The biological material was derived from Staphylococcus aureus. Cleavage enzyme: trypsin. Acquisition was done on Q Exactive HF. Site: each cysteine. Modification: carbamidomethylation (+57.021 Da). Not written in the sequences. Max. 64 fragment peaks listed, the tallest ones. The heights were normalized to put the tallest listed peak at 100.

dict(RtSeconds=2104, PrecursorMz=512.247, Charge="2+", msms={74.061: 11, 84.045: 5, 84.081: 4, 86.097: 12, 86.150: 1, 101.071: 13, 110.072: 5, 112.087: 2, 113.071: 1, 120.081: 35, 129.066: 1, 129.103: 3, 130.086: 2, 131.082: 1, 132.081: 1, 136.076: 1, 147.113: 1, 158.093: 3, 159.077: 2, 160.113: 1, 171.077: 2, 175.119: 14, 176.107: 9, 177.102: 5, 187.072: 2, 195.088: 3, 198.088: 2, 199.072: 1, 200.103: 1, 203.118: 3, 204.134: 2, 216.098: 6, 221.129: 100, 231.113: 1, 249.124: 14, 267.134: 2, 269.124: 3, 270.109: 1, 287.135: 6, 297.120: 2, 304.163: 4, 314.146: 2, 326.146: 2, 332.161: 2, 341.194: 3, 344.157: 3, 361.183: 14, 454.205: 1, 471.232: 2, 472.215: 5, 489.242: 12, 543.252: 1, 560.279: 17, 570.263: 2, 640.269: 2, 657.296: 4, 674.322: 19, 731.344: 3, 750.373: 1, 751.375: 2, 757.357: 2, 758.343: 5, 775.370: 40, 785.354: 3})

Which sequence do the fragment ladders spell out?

The neutral mass is 1022.479 Da for the 2+ precursor at m/z 512.247.

y fragments, read from the C-terminus, starting with one water and one proton (19.018):
y1 175.119: +156.101 = R
y2 304.163: +129.044 = E
y3 361.183: +57.020 = G
y4 489.242: +128.059 = Q
y5 560.279: +71.037 = A
y6 674.322: +114.043 = N
y7 775.370: +101.048 = T
Remaining mass between the last y ion and MH+: 248.12 = a gap that fits F + T (order open)

These steps get as far as (248.12 Da)TNAQGER, leaving the gaps open.

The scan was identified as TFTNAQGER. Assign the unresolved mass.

TF accounts for the 248.12 gap (calc. 248.116).
Total: 1022.478 Da calculated, 1022.479 Da from the precursor.

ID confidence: 99%
What each peak is: 74.061 -> a1, 84.045 -> immonium E-18, 101.071 -> immonium Q, 112.087 -> immonium R-17, 120.081 -> immonium F, 158.093 -> y1-17, 159.077 -> int. GE-28, 175.119 -> y1, 187.072 -> int. GE, 198.088 -> int. TN-18, 200.103 -> int. AQ, 216.098 -> int. TN, 221.129 -> a2, 231.113 -> b2-18, 249.124 -> b2, 287.135 -> y2-17, 304.163 -> y2, 314.146 -> int. NAQ, 332.161 -> b3-18, 344.157 -> y3-17, 361.183 -> y3, 471.232 -> y4-18, 472.215 -> y4-17, 489.242 -> y4, 543.252 -> y5-17, 560.279 -> y5, 657.296 -> y6-17, 674.322 -> y6, 757.357 -> y7-18, 758.343 -> y7-17, 775.370 -> y7